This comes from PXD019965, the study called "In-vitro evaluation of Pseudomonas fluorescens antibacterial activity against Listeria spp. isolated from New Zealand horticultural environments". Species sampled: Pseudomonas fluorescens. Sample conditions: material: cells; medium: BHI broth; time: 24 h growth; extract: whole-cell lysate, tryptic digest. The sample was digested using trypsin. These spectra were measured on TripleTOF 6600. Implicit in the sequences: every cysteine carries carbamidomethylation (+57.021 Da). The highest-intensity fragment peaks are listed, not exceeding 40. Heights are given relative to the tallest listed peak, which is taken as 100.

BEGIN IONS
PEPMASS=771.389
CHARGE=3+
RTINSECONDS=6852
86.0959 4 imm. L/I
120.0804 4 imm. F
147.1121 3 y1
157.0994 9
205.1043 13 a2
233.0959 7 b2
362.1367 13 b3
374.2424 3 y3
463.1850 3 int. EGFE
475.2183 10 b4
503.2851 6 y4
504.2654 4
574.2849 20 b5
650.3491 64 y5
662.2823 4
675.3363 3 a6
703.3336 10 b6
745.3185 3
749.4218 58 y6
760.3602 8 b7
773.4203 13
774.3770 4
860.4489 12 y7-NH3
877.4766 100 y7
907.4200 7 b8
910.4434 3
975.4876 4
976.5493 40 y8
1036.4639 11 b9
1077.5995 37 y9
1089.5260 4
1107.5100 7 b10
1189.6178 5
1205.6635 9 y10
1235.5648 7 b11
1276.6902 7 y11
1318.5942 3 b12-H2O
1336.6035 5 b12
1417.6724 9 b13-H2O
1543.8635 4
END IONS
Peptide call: TMELVEGFEAQTVQVFENLK
Confidence in the match: 99%
Molecular formula: C103H162N24O34S | Monoisotopic mass: 2311.1406 Da | Explained intensity: 90% | Bonds covered: 17 of 19 | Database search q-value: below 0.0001 | Neutral mass: 2311.145 Da | Order not fixed by the main ion series: T1-M2, N18-L19